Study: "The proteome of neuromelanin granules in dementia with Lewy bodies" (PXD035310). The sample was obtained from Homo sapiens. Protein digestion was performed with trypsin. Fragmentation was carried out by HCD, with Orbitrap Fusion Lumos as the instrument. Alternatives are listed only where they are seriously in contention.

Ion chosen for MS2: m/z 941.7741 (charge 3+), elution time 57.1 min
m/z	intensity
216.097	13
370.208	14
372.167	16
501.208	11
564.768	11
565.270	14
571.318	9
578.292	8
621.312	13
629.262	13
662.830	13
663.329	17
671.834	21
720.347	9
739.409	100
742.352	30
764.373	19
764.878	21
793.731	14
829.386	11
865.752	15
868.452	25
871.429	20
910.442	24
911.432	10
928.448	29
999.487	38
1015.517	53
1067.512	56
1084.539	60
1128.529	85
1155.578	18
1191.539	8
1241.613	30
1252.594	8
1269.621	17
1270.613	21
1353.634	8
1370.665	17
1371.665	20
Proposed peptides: {"PEDVLDDDDAGSAPLKSSGQHQNDKGK": "less likely", "[+57.0215]-KPEDVLDDDDAGSAPLKSSGQHQNDK": "less likely"}
Another sequence also explains some of the peaks.
Peaks accounted for for the leading candidate:
216.097	13	?
370.208	14	?
372.167	16	?
501.208	11	?
564.768	11	?
565.270	14	?
571.318	9	?
578.292	8	?
621.312	13	?
629.262	13	?
662.830	13	?
663.329	17	?
671.834	21	?
720.347	9	?
739.409	100	?
742.352	30	?
764.373	19	?
764.878	21	?
793.731	14	?
829.386	11	?
865.752	15	?
868.452	25	?
871.429	20	?
910.442	24	?
911.432	10	?
928.448	29	?
999.487	38	?
1015.517	53	?
1067.512	56	?
1084.539	60	?
1128.529	85	?
1155.578	18	?
1191.539	8	?
1241.613	30	y24 2+
1252.594	8	?
1269.621	17	?
1270.613	21	?
1353.634	8	?
1370.665	17	?
1371.665	20	?